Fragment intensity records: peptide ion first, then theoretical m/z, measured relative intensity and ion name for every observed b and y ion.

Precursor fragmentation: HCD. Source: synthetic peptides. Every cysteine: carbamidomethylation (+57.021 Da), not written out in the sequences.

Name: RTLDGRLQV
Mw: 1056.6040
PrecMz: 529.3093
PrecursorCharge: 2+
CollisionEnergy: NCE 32
mz_values: [118.086, 246.145, 350.198, 371.240, 406.741, 470.770, 486.267, 543.289, 572.352, 687.378, 800.462, 901.510]
intensity_values: [7, 7, 20, 7, 9, 21, 98, 6, 100, 8, 15, 32]
ion: ["y1", "y2", "b6²⁺", "b3", "b7²⁺", "b8²⁺", "b4", "b5", "y5", "y6", "y7", "y8"]

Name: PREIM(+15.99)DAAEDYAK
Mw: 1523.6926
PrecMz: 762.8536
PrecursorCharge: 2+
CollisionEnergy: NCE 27
mz_values: [147.113, 218.150, 254.161, 381.213, 496.240, 515.237, 572.751, 625.283, 654.282, 758.350, 767.357, 829.387, 900.424, 1029.467, 1144.494, 1307.557, 1378.594]
intensity_values: [46, 44, 8, 77, 25, 6, 74, 15, 18, 48, 61, 7, 15, 24, 100, 27, 42]
ion: ["y1", "y2", "b2", "y3", "y4", "b9²⁺", "b10²⁺", "y5", "b11²⁺", "b6", "y7", "b7", "b8", "b9", "b10", "b11", "b12"]

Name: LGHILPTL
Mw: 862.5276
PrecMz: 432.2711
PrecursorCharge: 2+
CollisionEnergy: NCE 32
mz_values: [132.102, 171.113, 233.150, 267.674, 308.172, 316.200, 330.202, 347.218, 366.724, 421.256, 443.286, 534.340, 631.393, 732.440]
intensity_values: [70, 13, 26, 2, 100, 6, 16, 2, 12, 84, 1, 77, 12, 9]
ion: ["y1", "b2", "y2", "b5²⁺", "b3", "b6²⁺", "y3", "y6²⁺", "b7²⁺", "b4", "y4", "b5", "b6", "b7"]

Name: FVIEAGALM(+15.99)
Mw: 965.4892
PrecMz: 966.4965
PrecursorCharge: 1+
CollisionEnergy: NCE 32
mz_values: [166.053, 247.144, 279.137, 350.174, 360.228, 407.196, 478.233, 489.271, 560.308, 607.276, 617.329, 688.366, 720.360, 801.451]
intensity_values: [84, 66, 100, 16, 28, 26, 31, 24, 9, 8, 23, 31, 5, 3]
ion: ["y1", "b2", "y2", "y3", "b3", "y4", "y5", "b4", "b5", "y6", "b6", "b7", "y7", "b8"]

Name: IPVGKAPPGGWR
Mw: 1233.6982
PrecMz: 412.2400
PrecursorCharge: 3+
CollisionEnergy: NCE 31
mz_values: [175.119, 211.144, 286.651, 335.177, 361.198, 370.696, 418.220, 434.743, 463.254, 475.241, 512.788, 561.314, 572.294, 669.347, 740.384, 868.479, 925.500, 1024.569]
intensity_values: [6, 6, 10, 51, 2, 2, 5, 3, 17, 27, 14, 7, 84, 100, 45, 3, 21, 2]
ion: ["y1", "b2", "y5²⁺", "y6²⁺", "y2", "y7²⁺", "y3", "y8²⁺", "y9²⁺", "y4", "y10²⁺", "y11²⁺", "y5", "y6", "y7", "y8", "y9", "y10"]

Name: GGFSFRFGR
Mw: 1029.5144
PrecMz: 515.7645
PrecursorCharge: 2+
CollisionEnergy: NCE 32
mz_values: [115.050, 175.119, 232.140, 262.119, 268.159, 341.693, 349.151, 379.209, 385.209, 458.743, 487.254, 535.310, 652.320, 682.378, 769.410, 799.389, 856.410]
intensity_values: [16, 100, 35, 65, 6, 19, 35, 97, 29, 35, 19, 10, 42, 10, 26, 13, 55]
ion: ["b2", "y1", "y2", "b3", "y4²⁺", "y5²⁺", "b4", "y3", "y6²⁺", "y7²⁺", "y8²⁺", "y4", "b6", "y5", "y6", "b7", "b8"]

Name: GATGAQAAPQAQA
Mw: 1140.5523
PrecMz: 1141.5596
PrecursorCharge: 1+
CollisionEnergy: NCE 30
mz_values: [129.066, 218.114, 230.114, 287.135, 289.151, 358.172, 417.209, 486.231, 557.268, 628.305, 725.358, 853.416, 924.453, 1052.512]
intensity_values: [3, 11, 8, 3, 8, 38, 11, 15, 36, 29, 100, 85, 56, 32]
ion: ["b2", "y2", "b3", "b4", "y3", "b5", "y4", "b6", "b7", "b8", "b9", "b10", "b11", "b12"]

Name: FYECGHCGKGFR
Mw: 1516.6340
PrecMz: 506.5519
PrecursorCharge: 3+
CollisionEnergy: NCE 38
mz_values: [175.119, 311.139, 322.187, 362.682, 379.209, 431.211, 459.722, 507.304, 539.737, 564.325, 604.258, 685.790, 724.356, 861.415, 918.436, 1078.467, 1207.510]
intensity_values: [26, 9, 6, 7, 34, 40, 21, 11, 49, 63, 24, 20, 100, 17, 34, 16, 3]
ion: ["y1", "b2", "y2", "y6²⁺", "y3", "y7²⁺", "y8²⁺", "y4", "y9²⁺", "y5", "y10²⁺", "y11²⁺", "y6", "y7", "y8", "y9", "y10"]

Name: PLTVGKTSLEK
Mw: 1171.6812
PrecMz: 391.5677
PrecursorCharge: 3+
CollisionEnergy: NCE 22
mz_values: [147.113, 211.144, 276.155, 289.163, 298.692, 312.192, 349.216, 353.211, 381.721, 389.239, 392.732, 411.260, 431.256, 449.274, 468.282, 476.271, 481.779, 513.795, 538.322, 577.319, 596.377, 705.414, 762.436, 861.504]
intensity_values: [15, 23, 4, 8, 4, 8, 4, 2, 10, 6, 1, 4, 14, 2, 3, 17, 100, 6, 59, 23, 6, 1, 15, 3]
ion: ["y1", "b2", "y2", "y5²⁺", "b6²⁺", "b3", "b7²⁺", "y6²⁺", "y7²⁺", "y3", "b8²⁺", "b4", "y8²⁺", "b9²⁺", "b5", "y4", "y9²⁺", "b10²⁺", "y10²⁺", "y5", "b6", "y6", "y7", "y8"]

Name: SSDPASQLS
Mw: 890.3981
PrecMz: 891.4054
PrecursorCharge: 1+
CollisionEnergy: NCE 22
mz_values: [347.193, 387.151, 434.225, 458.188, 545.220, 602.314, 673.279, 717.341, 786.363]
intensity_values: [5, 1, 6, 8, 10, 40, 48, 8, 100]
ion: ["y3", "b4", "y4", "b5", "b6", "y6", "b7", "y7", "b8"]

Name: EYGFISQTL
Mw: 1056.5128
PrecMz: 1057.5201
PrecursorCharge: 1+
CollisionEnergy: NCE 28
mz_values: [132.102, 233.150, 293.113, 350.135, 361.208, 448.240, 497.203, 561.324, 610.287, 697.319, 708.393, 765.414, 825.378, 926.425, 928.477]
intensity_values: [7, 14, 12, 49, 15, 20, 100, 14, 51, 15, 4, 5, 15, 19, 1]
ion: ["y1", "y2", "b2", "b3", "y3", "y4", "b4", "y5", "b5", "b6", "y6", "y7", "b7", "b8", "y8"]

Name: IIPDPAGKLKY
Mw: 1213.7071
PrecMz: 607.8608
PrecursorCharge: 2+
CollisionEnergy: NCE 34
mz_values: [182.081, 227.175, 310.176, 388.737, 423.260, 446.250, 494.777, 551.355, 608.377, 776.466, 891.493, 988.546]
intensity_values: [8, 24, 9, 100, 4, 8, 32, 3, 11, 74, 9, 26]
ion: ["y1", "b2", "y2", "y7²⁺", "y3", "y8²⁺", "y9²⁺", "y4", "y5", "y7", "y8", "y9"]

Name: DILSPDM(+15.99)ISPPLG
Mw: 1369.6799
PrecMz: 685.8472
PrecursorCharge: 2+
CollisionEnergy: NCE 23
mz_values: [189.123, 229.118, 286.176, 342.202, 383.229, 429.234, 470.261, 583.345, 788.349, 901.434, 942.460, 988.466, 1029.492, 1085.518, 1142.576]
intensity_values: [2, 23, 12, 20, 100, 19, 16, 2, 3, 11, 18, 27, 19, 3, 2]
ion: ["y2", "b2", "y3", "b3", "y4", "b4", "y5", "y6", "b7", "b8", "y9", "b9", "y10", "b10", "y11"]